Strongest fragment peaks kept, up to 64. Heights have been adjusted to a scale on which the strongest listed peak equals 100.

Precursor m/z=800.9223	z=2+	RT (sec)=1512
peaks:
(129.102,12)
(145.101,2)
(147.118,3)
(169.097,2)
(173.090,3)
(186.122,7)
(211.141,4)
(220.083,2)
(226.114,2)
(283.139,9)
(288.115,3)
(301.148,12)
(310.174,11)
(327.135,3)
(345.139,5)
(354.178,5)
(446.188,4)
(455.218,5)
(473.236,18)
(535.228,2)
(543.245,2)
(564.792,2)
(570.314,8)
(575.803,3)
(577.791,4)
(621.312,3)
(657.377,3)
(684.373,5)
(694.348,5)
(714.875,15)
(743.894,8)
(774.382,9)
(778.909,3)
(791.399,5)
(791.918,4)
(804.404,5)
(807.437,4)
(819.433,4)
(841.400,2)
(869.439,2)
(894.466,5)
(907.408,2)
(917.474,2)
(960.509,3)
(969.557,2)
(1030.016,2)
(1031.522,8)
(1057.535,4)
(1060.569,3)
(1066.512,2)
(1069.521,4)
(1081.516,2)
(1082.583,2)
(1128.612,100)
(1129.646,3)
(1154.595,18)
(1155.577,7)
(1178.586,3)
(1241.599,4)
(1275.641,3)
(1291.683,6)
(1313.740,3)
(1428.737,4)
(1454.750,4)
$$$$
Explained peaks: y2 310.17, y5 684.37, y7 960.51, y9 1128.61, y11 1313.74, y11^2 657.38, y12 1428.74, y12^2 714.88, b2 173.09, b3 288.12, b4 345.14, b5 473.24, b8 804.40, b9 917.47, b10 1031.52, b11 1178.59, b12 1291.68, b13 1454.75, y1-H2O 129.10, b4-H2O 327.14, b5-H2O 455.22, precursor-H2O^2 791.92, int PA 169.10, int GK 186.12
Likeliest peptide: TADGKPAYLNFLYK
Match confidence: very high
Elemental formula: C76H113N17O21
Theoretical neutral mass: 1599.8297 Da
Matched intensity: 58%
Cleavages seen: 11 of 13
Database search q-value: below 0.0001
Measured neutral mass: 1599.830 Da

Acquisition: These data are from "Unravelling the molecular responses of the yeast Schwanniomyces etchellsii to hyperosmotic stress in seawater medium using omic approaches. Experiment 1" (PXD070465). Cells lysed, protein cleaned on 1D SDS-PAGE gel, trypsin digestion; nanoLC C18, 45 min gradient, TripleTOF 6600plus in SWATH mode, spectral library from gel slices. Digestion of the proteins employed trypsin. Measurements were performed with TripleTOF 6600+ as the instrument.